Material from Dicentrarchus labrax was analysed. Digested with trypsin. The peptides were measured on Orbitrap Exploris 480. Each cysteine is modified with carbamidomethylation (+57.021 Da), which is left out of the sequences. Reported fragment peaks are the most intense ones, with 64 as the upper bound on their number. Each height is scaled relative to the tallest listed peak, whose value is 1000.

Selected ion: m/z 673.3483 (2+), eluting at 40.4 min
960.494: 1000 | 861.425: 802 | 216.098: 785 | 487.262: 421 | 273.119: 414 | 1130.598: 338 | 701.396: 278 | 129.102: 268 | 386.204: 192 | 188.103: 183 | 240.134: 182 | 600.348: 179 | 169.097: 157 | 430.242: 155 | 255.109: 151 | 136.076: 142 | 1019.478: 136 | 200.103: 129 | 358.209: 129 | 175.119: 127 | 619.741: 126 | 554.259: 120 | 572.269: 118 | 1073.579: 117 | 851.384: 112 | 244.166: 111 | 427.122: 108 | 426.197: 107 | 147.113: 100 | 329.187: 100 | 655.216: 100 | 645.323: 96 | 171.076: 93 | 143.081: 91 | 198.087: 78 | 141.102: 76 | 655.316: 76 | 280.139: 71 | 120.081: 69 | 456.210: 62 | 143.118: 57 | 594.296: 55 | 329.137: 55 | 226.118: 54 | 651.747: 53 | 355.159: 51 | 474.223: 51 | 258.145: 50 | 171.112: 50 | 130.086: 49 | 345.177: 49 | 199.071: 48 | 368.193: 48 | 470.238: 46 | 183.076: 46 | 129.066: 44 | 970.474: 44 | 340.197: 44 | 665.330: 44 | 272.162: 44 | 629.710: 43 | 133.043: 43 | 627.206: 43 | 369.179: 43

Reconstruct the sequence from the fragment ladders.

The neutral mass of the precursor (m/z 673.3483, 2+) is 1344.682 Da.

Reading from the C-terminal end, the y series starts at water plus a proton (19.018):
y1 175.119: +156.101 = R
y(n) 430.242: +255.123 = a stretch of undetermined residues
y(n) 487.262: +57.020 = G
y(n) 600.348: +113.086 = L/I
y(n) 701.396: +101.048 = T
y(n) 861.425: +160.029 = C(+57.02)
y(n) 960.494: +99.069 = V
y(n) 1073.579: +113.085 = L/I
y(n) 1130.598: +57.019 = G
Remaining mass between the last y ion and MH+: 215.09 = tentatively N + T, or Q + S, order unknown

b-ion series, N-terminus onward, starting at 1.007 (a proton):
b2 216.098: +215.091 = tentatively N + T, or Q + S, order unknown
b3 273.119: +57.021 = G
b4 386.204: +113.085 = L/I

Combined: [215.091]GLVCTLG[255.123]R. These steps give only the mass of each gap. L stands for leucine or isoleucine, which have the same mass.

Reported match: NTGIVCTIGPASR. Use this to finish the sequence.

NT accounts for the 215.091 gap (calc. 215.091).
PAS accounts for the 255.123 gap (calc. 255.122).
The whole peptide comes to 1344.682 Da, against 1344.682 measured.

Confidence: 99%
Peak assignments:
* 133.043 = imm(C(cam))
* 141.102 = int(PA-CO)
* 143.118 = int(GI-CO)
* 169.097 = int(PA)
* 171.112 = int(GI)
* 175.119 = y1
* 188.103 = a2
* 198.087 = b2-H2O
* 199.071 = b2-NH3
* 216.098 = b2
* 226.118 = int(GPA)
* 255.109 = b3-H2O
* 272.162 = int(TGI)
* 273.119 = b3
* 358.209 = a4
* 368.193 = b4-H2O
* 369.179 = b4-NH3
* 386.204 = b4
* 430.242 = y4
* 470.238 = y5-NH3
* 487.262 = y5
* 600.348 = y6
* 701.396 = y7
* 861.425 = y8
* 960.494 = y9
* 1073.579 = y10
* 1130.598 = y11